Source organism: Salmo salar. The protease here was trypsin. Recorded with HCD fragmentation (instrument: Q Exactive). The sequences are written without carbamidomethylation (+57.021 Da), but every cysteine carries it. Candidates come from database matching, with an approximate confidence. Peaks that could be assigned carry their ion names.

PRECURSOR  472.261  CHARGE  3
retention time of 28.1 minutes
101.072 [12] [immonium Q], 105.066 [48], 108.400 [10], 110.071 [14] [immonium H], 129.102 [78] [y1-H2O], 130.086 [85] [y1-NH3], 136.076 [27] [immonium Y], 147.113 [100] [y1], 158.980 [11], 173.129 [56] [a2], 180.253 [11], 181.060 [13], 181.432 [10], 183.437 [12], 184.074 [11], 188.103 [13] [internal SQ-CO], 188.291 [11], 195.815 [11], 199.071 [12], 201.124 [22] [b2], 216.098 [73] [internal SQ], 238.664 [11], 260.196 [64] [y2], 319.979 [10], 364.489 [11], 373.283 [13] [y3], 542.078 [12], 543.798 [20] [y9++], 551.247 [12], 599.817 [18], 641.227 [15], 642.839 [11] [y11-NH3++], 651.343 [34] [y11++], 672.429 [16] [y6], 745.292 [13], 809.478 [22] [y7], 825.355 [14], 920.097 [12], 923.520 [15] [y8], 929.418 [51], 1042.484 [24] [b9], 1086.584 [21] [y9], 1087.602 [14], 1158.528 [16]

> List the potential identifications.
{"ISQYNHDIALLK": "99%"}

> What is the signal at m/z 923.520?
The ion at m/z 923.520 is y8, corresponding to the last 8 residues (NHDIALLK), charge 1+.

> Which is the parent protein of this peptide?
Coagulation factor IX (f9b, A0A1S3RIB5), residues 362 to 373.